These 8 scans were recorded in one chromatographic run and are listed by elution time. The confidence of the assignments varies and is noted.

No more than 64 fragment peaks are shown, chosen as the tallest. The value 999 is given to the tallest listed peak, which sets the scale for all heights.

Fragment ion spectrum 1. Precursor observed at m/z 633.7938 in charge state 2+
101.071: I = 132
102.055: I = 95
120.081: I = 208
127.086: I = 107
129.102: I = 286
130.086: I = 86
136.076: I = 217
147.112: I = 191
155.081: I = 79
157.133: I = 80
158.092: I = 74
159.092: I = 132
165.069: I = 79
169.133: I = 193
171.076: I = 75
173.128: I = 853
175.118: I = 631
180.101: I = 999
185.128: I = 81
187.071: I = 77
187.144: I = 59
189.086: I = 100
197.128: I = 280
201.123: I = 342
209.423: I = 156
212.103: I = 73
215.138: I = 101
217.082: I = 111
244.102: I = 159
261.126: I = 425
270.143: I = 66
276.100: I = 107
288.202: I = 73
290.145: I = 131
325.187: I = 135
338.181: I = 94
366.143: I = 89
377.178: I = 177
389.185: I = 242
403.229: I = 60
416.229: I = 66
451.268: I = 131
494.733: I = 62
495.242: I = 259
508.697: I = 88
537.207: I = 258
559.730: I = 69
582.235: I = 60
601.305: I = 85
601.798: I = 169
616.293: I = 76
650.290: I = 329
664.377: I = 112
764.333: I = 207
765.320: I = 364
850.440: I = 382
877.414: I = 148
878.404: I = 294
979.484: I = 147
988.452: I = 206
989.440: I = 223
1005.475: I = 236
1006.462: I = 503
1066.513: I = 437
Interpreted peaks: y1 175.118, y8 1006.462, b2 261.126, y6 765.320, y5 650.290, y7 878.404, b2-CH4SO 197.128, y4 537.207, b3 389.185, y8-NH3 989.440, y8-H2O 988.452, y3 377.178, parent-CH4SO++ 601.798, b3-CH4SO 325.187, imm. Q 101.071, y2 290.145, y1-NH3 158.092, y8-H2O++ 494.733
Ranking: {"LM(ox)QLN(deam)LC(cam)SN(deam)R": 0.98}
Error: -1.1 ppm
Matched intensity: 37%
Precursor neutral mass: 1265.573 Da

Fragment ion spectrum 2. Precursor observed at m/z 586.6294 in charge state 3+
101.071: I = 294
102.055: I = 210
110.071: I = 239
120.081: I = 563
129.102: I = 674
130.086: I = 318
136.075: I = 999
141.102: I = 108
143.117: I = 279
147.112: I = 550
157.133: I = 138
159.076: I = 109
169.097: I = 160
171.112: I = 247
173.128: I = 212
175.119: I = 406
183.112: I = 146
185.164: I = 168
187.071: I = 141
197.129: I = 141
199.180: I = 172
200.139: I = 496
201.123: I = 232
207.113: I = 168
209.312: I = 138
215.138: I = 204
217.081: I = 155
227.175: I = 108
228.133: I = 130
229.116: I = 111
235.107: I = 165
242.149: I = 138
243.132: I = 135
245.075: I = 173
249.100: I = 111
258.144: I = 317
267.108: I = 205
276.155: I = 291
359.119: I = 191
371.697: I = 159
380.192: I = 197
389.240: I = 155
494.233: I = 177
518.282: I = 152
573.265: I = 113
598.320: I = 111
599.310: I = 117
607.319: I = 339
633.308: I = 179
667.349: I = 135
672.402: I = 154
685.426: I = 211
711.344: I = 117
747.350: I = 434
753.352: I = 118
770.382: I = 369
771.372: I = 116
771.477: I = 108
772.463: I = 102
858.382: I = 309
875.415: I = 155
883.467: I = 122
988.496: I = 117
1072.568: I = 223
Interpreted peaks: imm. Y 136.075, y1-H2O 129.102, y1 147.112, a2 200.139, y6 747.350, b6 770.382, b5 607.319, y1-NH3 130.086, y2-H2O 258.144, y7-NH3 858.382, imm. Q 101.071, y2 276.155, imm. H 110.071, imm. E 102.055, internal-EH 267.108, internal-LE-CO 215.138, internal-LEH 380.192, internal-NN(deam)E 359.119, y5 633.308, b4 494.233, internal-N(deam)E 245.075, y3 389.240, y7 875.415, internal-N(deam)E-CO 217.081, y4 518.282, internal-LQ 242.149, internal-LE 243.132, b2 228.133, b7 883.467, b6-NH3 753.352, y8 988.496, internal-EH-H2O 249.100
Ranking: {"NLEHLYLQNN(deam)EIEK": 0.98}
Error: +1.8 ppm
Matched intensity: 61%
Precursor neutral mass: 1756.866 Da

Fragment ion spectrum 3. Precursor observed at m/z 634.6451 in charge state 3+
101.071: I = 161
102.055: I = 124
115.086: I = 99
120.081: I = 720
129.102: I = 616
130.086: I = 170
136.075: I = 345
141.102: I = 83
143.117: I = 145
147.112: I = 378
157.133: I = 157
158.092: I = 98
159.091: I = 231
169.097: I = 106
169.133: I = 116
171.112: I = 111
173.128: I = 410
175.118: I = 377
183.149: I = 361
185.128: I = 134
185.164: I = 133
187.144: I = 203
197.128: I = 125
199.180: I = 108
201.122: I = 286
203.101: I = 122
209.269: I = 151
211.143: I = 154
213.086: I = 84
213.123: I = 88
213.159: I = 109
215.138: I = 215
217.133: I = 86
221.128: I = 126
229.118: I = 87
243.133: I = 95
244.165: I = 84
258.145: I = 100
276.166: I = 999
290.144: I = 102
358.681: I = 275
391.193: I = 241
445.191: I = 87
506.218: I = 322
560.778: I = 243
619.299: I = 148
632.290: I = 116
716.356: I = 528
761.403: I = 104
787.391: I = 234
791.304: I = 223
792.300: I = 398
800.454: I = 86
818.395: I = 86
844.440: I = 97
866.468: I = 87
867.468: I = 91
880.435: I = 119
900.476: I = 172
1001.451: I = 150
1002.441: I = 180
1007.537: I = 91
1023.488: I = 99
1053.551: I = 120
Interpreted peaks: y2 276.166, y6 716.356, y1 175.118, y4 506.218, y6++ 358.681, y3 391.193, y7 787.391, y8 900.476, imm. Q 101.071, b2-NH3 211.143, b8 1001.451, y5 619.299, y1-NH3 158.092, internal-LN(deam)DT 445.191
Ranking: {"KVC(cam)QDC(cam)PLLAPLN(deam)DTR with an M+1 precursor": 0.60, "KVC(cam)Q(deam)DC(cam)PLLAPLN(deam)DTR": 0.25}
The 1 Da shift has two readings: isotope or deamidation.
Precursor neutral mass: 1900.913 Da (M+1 peak)

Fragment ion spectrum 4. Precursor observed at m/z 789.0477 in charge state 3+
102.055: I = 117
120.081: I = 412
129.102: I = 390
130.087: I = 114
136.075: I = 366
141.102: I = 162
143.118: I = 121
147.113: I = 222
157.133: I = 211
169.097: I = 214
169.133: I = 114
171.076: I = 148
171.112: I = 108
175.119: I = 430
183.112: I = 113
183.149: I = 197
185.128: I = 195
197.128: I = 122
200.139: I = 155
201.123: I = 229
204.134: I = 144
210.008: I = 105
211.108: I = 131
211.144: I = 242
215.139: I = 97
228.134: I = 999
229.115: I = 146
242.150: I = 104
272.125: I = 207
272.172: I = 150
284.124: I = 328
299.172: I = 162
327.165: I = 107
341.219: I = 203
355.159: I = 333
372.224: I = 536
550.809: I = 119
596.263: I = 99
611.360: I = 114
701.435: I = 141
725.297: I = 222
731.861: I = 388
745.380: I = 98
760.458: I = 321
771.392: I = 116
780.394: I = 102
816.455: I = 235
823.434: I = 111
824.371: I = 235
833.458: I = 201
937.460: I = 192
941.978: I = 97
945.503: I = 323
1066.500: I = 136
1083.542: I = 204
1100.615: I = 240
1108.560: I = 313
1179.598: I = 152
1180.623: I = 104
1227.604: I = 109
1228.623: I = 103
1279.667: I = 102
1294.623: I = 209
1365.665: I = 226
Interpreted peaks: y1 175.119, imm. F 120.081, y6 824.371, y5 725.297, a2 157.133, b2 185.128, y7 937.460, y8 1066.500, imm. E 102.055, b14++ 771.392, b7 780.394, y4 596.263
Ranking: {"ALSKHQDFN(deam)SAVQ(deam)LVENFC(cam)R": 0.75, "something else": 0.25}
Precursor neutral mass: 2364.121 Da

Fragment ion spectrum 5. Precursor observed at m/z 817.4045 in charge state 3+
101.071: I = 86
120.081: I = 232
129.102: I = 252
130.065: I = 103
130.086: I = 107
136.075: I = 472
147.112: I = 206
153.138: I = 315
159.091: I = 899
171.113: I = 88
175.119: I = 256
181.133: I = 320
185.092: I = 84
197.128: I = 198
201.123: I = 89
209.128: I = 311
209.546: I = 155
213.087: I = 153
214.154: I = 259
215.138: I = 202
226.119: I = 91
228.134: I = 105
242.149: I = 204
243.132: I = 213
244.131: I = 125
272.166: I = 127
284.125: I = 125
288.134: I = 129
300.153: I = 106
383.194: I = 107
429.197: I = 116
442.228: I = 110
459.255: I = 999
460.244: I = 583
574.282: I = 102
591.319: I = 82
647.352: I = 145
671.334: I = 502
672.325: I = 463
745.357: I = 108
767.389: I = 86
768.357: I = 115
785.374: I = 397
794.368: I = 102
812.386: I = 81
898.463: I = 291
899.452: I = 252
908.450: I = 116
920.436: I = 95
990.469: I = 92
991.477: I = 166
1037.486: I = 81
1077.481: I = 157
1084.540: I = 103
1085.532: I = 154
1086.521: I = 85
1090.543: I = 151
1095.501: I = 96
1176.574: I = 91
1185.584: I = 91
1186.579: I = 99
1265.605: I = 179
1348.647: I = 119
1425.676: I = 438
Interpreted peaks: y4 459.255, imm. W 159.091, y6 671.334, imm. Y 136.075, y7 785.374, y8 898.463, y1-H2O 129.102, b2 243.132, y1 147.112, internal-AVA 242.149, a2 215.138, b11 1265.605, b9-H2O 1077.481, internal-PD 213.087, internal-TW 288.134, internal-PDA 284.125, internal-N(deam)K 244.131, b12-H2O 1348.647, y7-NH3 768.357, y4-NH3 442.228, y1-NH3 130.086, internal-PDAV 383.194, internal-LN 228.134, y9 1084.540, y5 574.282, b6-H2O 794.368, y10 iso1 1186.579, b9 1095.501, y10 1185.584, internal-AV 171.113, imm. Q 101.071, internal-PS 185.092, b6 812.386
Ranking: {"Q(deam)LYN(deam)KYPDAVATWLNPDPSQK": 0.95}
Error: +4.7 ppm
Matched intensity: 55%
Precursor neutral mass: 2449.192 Da

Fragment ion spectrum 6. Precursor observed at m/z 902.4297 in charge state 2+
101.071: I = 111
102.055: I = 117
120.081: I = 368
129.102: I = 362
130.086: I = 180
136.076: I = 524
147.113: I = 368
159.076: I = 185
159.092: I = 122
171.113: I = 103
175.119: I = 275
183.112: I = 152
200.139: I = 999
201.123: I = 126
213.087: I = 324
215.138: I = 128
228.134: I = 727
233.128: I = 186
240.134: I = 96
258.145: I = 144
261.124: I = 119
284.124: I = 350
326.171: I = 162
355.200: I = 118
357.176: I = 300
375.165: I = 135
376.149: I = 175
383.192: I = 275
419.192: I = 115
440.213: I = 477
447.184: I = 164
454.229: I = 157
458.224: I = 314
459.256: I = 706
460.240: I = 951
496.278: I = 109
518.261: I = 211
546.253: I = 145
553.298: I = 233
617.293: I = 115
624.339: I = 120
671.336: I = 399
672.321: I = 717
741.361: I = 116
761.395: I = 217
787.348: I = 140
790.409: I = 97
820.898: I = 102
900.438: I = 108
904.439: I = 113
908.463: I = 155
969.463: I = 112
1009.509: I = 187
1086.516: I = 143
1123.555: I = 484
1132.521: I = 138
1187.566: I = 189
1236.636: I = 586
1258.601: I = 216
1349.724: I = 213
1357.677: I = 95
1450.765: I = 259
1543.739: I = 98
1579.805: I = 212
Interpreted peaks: y4 460.240, y6 672.321, imm. Y 136.076, y1 147.113, y1-H2O 129.102, internal-PDA 284.124, internal-DAVA 357.176, internal-PDAV 383.192, y11 1258.601, a5 518.261, y10 1187.566, a2 233.128, y1-NH3 130.086, b3 376.149, b4 447.184, internal-LN(deam)P 326.171, internal-PDAVA 454.229, b5 546.253, y2-H2O 258.145, y9 1086.516, y7 787.348, b10 1132.521, imm. W 159.092, b2 261.124, a4 419.192, b6 617.293, y8 900.438, y15++ 820.898, y14 1543.739, y12 1357.677
Ranking: {"YPDAVATWLN(deam)PDPSQ(deam)K": 0.99}
Error: +4.7 ppm
Matched intensity: 44%
Precursor neutral mass: 1802.845 Da

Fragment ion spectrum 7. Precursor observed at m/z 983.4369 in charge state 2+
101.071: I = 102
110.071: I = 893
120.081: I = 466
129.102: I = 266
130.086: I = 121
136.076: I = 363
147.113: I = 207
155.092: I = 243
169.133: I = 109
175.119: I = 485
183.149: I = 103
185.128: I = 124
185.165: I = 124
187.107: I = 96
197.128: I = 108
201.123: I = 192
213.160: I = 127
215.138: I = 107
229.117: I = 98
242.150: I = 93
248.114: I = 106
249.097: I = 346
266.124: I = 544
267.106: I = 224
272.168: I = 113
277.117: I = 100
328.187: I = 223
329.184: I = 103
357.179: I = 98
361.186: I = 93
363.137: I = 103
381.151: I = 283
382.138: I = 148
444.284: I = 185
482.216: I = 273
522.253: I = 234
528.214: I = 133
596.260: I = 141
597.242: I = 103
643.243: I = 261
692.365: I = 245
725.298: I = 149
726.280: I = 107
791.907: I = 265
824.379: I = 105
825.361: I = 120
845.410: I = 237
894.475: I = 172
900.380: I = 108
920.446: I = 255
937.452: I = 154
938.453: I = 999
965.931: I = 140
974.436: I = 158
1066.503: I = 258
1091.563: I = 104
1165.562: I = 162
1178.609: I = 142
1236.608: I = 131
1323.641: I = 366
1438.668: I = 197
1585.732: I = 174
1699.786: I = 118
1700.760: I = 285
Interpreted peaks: imm. H 110.071, b2 266.124, y1 175.119, imm. F 120.081, y11 1323.641, b2-NH3 249.097, y14 1700.760, b3 381.151, y3 482.216, b5 643.243, y8 1066.503, y12 1438.668, internal-VQ(deam)-CO 201.123, y13 1585.732, y9 1165.562, parent-H2O++ 974.436, y7 937.452, y5 725.298, y4 596.260, b4 528.214, y10 1236.608, internal-LV 213.160, internal-LV-CO 185.165, b8 900.380, b2-H2O 248.114, y6 824.379, b3-H2O 363.137, imm. Q 101.071, internal-VQ(deam) 229.117
Ranking: {"HQDFN(deam)SAVQ(deam)LVENFC(cam)R": 0.85, "HQDFN(deam)SAVQLVEN(deam)FC(cam)R": 0.15}
The doubt is over which residue is modified.
Error: -4.8 ppm
Matched intensity: 52%
Precursor neutral mass: 1964.859 Da

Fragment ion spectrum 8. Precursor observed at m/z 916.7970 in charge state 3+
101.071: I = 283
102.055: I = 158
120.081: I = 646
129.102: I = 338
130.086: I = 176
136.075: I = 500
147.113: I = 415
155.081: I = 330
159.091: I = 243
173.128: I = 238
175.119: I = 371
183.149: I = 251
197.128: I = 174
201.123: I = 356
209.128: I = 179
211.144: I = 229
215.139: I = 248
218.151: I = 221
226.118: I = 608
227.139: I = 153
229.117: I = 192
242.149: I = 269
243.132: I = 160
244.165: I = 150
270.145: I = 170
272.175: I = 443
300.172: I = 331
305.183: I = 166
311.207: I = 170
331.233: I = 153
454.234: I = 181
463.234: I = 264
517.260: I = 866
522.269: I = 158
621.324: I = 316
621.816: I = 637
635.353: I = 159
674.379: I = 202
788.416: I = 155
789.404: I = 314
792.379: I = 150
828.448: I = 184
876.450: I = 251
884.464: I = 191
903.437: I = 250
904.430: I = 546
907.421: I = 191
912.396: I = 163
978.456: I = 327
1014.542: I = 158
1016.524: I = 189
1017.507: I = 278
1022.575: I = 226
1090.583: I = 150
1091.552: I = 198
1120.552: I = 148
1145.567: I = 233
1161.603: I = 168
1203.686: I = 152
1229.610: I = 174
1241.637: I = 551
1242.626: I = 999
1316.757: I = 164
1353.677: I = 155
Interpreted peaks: y12 1242.626, y12++ 621.816, internal-QP 226.118, y8 904.430, imm. Y 136.075, a2 272.175, y1 147.113, y2-NH3 201.123, y1-H2O 129.102, b2 300.172, internal-PG 155.081, b8 978.456, y7 789.404, imm. Q 101.071, y9 1017.507, internal-LQ 242.149, b3 463.234, imm. W 159.091, y11 1145.567, y2 218.151, y6 674.379, b9 1091.552, internal-LD 229.117, b7 907.421, internal-PGALD 454.234, y1-NH3 130.086, imm. E 102.055, y13-NH3 1353.677, y3 331.233, b6 792.379
Ranking: {"WLYLSEN(deam)ALSSLQPGALDDVEN(deam)LAK": 0.95}
Error: +5.5 ppm
Matched intensity: 55%
Precursor neutral mass: 2747.369 Da

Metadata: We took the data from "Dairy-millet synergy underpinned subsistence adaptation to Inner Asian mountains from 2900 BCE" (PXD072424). Sample source (organism): Homo sapiens. Palaeoproteomic analysis of archaeological human dental calculus from a long-used mountain cemetery, spanning about 3000 BCE to 1400 CE. It traces dairy consumption, including the milk species, over time alongside isotope evidence for millet consumption. Each run is calculus from one individual, with one individual injected twice. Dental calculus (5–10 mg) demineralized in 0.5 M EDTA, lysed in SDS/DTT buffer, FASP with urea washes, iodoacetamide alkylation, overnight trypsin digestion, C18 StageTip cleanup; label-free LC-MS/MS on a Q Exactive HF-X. Sample details: material: dental calculus; extract: EDTA demineralization, FASP tryptic digest. The digesting enzyme was trypsin.